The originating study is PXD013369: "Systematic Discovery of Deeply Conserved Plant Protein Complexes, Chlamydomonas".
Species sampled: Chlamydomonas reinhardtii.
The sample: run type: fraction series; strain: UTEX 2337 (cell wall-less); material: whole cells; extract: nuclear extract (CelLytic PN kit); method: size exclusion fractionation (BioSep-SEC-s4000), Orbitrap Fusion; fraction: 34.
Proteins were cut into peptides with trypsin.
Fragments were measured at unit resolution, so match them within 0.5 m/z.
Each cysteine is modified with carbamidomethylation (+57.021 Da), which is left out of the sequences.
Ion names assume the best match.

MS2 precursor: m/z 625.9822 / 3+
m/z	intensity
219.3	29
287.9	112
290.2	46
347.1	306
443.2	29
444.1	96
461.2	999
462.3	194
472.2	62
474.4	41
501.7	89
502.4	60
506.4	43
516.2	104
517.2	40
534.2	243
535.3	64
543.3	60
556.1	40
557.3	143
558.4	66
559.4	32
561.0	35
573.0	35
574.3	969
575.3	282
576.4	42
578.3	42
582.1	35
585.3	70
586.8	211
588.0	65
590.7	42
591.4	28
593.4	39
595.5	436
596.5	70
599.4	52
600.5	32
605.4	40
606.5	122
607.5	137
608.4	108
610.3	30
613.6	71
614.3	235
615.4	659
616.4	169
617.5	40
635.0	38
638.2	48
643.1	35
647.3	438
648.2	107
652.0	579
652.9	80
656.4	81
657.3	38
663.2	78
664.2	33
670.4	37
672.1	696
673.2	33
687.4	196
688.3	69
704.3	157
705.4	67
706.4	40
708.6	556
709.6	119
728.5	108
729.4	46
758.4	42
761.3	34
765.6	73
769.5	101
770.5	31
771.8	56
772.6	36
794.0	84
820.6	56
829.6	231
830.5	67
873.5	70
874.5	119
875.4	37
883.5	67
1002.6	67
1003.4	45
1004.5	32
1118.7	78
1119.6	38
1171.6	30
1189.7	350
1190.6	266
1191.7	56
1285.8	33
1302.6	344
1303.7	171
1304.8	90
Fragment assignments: 287.9 (y5++); 290.2 (y2); 347.1 (y3); 443.2 (y4-H2O); 444.1 (y4-NH3); 461.2 (y4); 462.3 (y4 M+1); 501.7 (y9++); 516.2 (b5-H2O); 517.2 (b5-H2O M+1); 534.2 (b5); 535.3 (b5 M+1); 557.3 (y5-NH3); 574.3 (y5); 575.3 (y5 M+1); 595.5 (b12++); 606.5 (y12-H2O++); 615.4 (y12++); 647.3 (b6); 648.2 (b6 M+1); 652.0 (b13++); 670.4 (y6-NH3); 672.1 (y13++); 687.4 (y6); 688.3 (y6 M+1); 704.3 (b7); 705.4 (b7 M+1); 708.6 (b14++); 728.5 (y14++); 758.4 (y7); 761.3 (b8); 794.0 (b16++); 829.6 (y16++); 873.5 (y8); 874.5 (b9); 875.4 (b9 M+1); 1002.6 (y9); 1189.7 (b12); 1190.6 (b12 M+1); 1302.6 (b13); 1303.7 (b13 M+1)
Possible peptides:
- AFDSLIGGIEDALINGDR (prob. 0.99)
Calculated monoisotopic mass: 1874.9374 Da
Mass error: -6.7 ppm
Intensity explained: 73%
Bonds covered: 14 of 17
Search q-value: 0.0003
Protein: Uncharacterized protein (CHLRE_06g285401v5, A0A2K3DPX1)
Organism: Chlamydomonas reinhardtii
Residues the ladder does not order: A1-F2, D3-S4, D17-R18